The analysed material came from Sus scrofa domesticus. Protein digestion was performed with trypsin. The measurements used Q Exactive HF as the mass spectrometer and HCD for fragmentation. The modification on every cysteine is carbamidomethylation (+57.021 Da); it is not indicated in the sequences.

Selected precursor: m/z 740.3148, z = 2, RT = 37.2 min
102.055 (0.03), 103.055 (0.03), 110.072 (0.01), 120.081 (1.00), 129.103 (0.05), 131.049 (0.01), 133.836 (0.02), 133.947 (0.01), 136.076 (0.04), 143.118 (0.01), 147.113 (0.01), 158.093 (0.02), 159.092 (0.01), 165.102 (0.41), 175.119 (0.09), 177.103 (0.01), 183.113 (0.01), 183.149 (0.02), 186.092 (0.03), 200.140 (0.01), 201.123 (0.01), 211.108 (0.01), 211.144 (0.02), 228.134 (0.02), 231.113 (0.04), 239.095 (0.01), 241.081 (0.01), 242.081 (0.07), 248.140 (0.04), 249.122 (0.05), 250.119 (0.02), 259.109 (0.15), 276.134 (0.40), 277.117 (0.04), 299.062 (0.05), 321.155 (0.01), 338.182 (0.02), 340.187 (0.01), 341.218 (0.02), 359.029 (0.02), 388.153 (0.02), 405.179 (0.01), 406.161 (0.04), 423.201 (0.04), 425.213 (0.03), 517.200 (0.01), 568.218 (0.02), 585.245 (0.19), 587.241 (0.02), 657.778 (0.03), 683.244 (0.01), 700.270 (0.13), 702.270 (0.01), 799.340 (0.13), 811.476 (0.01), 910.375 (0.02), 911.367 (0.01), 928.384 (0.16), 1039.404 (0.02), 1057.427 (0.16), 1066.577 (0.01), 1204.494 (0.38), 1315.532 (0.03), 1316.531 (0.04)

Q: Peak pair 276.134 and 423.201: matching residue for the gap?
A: They sit 147.067 apart, and that matches phenylalanine (F) (residue mass 147.068).

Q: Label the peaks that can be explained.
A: 102.055 (E immonium), 120.081 (F immonium), 136.076 (Y immonium), 158.093 (y1-NH3), 175.119 (y1), 248.140 (a2), 249.122 (internal FE-CO), 259.109 (b2-NH3), 276.134 (b2), 277.117 (internal FE), 321.155 (y2-NH3), 338.182 (y2), 388.153 (internal FEE-H2O), 405.179 (internal QFE), 406.161 (internal FEE), 423.201 (b3), 425.213 (y3), 568.218 (y4-NH3), 585.245 (y4), 657.778 (y10-H2O++), 683.244 (y5-NH3), 700.270 (y5), 799.340 (y6), 910.375 (y7-H2O), 928.384 (y7), 1057.427 (y8), 1204.494 (y9), 1315.532 (y10-NH3), 1316.531 (y10-NH3 isotope)

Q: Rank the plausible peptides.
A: FQFEEVDCSYR (prob. 99%)

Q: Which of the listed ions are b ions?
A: b2 and b3.

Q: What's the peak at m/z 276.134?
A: Ion b2 is the peak at m/z 276.134: the first 2 residues (FQ), charge 1+.